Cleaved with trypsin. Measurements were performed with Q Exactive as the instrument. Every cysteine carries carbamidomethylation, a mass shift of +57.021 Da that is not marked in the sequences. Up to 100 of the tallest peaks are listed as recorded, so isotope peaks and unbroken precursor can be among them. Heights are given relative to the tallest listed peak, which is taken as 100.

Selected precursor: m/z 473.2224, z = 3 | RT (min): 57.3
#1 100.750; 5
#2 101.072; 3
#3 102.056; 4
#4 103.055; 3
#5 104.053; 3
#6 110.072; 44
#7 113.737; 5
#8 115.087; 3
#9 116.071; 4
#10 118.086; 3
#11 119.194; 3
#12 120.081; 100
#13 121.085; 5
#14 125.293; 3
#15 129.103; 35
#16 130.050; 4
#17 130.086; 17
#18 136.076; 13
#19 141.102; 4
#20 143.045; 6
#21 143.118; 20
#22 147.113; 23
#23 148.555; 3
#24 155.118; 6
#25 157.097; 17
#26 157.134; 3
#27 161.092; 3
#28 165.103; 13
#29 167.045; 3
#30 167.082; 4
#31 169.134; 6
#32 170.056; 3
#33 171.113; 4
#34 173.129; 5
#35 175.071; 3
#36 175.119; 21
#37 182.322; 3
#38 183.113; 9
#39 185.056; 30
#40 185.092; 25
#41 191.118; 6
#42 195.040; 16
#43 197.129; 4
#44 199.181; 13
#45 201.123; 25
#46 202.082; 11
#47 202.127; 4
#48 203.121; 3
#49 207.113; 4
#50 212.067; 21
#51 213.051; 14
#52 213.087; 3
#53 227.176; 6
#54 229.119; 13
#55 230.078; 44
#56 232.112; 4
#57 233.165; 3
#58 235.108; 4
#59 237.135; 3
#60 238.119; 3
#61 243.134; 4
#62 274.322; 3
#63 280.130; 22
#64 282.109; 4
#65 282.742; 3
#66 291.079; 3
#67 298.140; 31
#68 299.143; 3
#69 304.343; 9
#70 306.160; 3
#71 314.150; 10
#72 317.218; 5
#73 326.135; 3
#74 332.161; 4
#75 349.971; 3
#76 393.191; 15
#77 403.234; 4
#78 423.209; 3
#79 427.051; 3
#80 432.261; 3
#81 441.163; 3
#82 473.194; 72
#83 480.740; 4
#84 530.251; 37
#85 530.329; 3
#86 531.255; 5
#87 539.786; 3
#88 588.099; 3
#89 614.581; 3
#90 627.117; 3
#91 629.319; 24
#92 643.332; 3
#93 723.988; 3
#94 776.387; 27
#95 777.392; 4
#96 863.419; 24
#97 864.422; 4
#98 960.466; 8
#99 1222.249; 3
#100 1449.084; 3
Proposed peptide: DNLDPSFVHSMR, 99%
Modifications: none | Formula: C60H92N18O20S | Calculated mass: 1416.6456 Da | Intensity explained: 52% | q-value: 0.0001 | Observed mass: 1416.645 Da | Order not fixed by the main ion series: D1-N2, L3-D4
Identified fragments:
- immonium M, 104.053
- immonium H, 110.072
- immonium F, 120.081
- immonium F iso1, 121.085
- int(PS-28), 157.097
- int(PS-18), 167.082
- y1, 175.119
- int(PS), 185.092
- int(LD-28), 201.123
- a2, 202.082
- int(LD-28) iso1, 202.127
- int(SF-28), 207.113
- b2-18, 212.067
- b2-17, 213.051
- int(DP), 213.087
- int(LD), 229.119
- b2, 230.078
- int(SF), 235.108
- int(VH), 237.135
- y2, 306.160
- int(PSF-18), 314.150
- b3-17, 326.135
- int(PSF), 332.161
- y3, 393.191
- y7-18(2+), 423.209
- b4-17, 441.163
- y8(2+), 480.740
- y4, 530.251
- y4 iso1, 531.255
- y5, 629.319
- y6, 776.387
- y6 iso1, 777.392
- y7, 863.419
- y7 iso1, 864.422
- y8, 960.466